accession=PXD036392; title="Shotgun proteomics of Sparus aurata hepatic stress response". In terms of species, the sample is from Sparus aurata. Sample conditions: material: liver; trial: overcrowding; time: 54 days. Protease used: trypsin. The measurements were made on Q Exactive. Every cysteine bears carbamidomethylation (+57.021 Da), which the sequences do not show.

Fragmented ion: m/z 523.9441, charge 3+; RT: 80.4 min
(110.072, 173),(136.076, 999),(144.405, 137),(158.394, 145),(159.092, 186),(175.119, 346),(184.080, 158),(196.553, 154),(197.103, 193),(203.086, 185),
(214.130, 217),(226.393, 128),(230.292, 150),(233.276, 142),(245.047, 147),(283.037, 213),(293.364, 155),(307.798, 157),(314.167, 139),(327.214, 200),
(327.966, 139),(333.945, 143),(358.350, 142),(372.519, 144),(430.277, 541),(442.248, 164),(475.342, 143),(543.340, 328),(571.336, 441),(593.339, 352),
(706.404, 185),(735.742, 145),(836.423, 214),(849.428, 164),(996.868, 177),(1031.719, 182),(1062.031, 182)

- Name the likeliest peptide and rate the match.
  GRIPFYDQYGVVR (confident)

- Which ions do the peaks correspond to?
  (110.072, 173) ?,(136.076, 999) Imm-Y,(144.405, 137) ?,(158.394, 145) ?,(159.092, 186) ?,(175.119, 346) y1,(184.080, 158) ?,(196.553, 154) ?,(197.103, 193) b2-NH3,(203.086, 185) ?,
(214.130, 217) b2,(226.393, 128) ?,(230.292, 150) ?,(233.276, 142) ?,(245.047, 147) ?,(283.037, 213) ?,(293.364, 155) ?,(307.798, 157) ?,(314.167, 139) ?,(327.214, 200) b3,
(327.966, 139) ?,(333.945, 143) ?,(358.350, 142) ?,(372.519, 144) ?,(430.277, 541) y4,(442.248, 164) ?,(475.342, 143) ?,(543.340, 328) a5,(571.336, 441) b5,(593.339, 352) y5,
(706.404, 185) ?,(735.742, 145) ?,(836.423, 214) y7,(849.428, 164) b7,(996.868, 177) ?,(1031.719, 182) ?,(1062.031, 182) ?

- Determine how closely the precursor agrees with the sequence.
  The calculated m/z is 523.9439, so the error is +0.3 ppm.

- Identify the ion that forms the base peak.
  The annotation at m/z 136.076 is Imm-Y, which stands for the immonium ion of tyrosine.

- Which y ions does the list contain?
  y1, y4, y5 and y7.

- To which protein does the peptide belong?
  Hexose-6-phosphate dehydrogenase/glucose 1-dehydrogenase (H6PD, A0A671WC99), residues 254 to 266.